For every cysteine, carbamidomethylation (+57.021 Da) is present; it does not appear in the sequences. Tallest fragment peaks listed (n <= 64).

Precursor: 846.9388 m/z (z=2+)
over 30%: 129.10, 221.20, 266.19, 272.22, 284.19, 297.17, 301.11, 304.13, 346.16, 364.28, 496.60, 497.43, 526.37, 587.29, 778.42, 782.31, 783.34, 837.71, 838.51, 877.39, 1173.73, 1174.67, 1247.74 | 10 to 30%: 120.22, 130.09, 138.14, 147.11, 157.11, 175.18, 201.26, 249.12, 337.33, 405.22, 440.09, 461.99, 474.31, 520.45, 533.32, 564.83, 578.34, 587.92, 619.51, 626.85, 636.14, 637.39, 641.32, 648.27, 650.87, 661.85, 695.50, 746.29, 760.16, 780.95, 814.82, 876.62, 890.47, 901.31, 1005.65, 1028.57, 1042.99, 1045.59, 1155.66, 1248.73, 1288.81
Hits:
  GVFTDPAKVHDIEHK (almost certain)
Modified residues: none | Chemical formula: C76H117N21O23 | Precursor error: -0.0 ppm | Protein: Xenobiotic compound monooxygenase, DszA family (MSMEI_1999, I7FA90) | Location: 187-201 | Species: Mycolicibacterium smegmatis
Peak annotations: 120.22: immonium F; 129.10: a2; 147.11: y1; 157.11: b2; 266.19: y2-H2O; 284.19: y2; 304.13: b3; 405.22: b4; 520.45: b5; 526.37: y4; 587.29: y10 2+; 641.32: y5; 695.50: y12 2+; 778.42: y6; 837.71: prec-H2O 2+; 877.39: y7; 1005.65: y8; 1155.66: y10-H2O; 1173.73: y10; 1174.67: y10 isotope; 1288.81: y11

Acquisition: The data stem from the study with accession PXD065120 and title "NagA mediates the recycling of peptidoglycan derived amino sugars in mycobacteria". This one is from Mycolicibacterium smegmatis. Conditions of this sample: material: whole cells; medium: Middlebrook 7H9; time: mid-exponential phase (OD600 0.8); genotype: wild type. Protease used: trypsin. Spectra were acquired on Orbitrap Fusion. Low-resolution MS/MS; allow 0.5 m/z on fragment masses.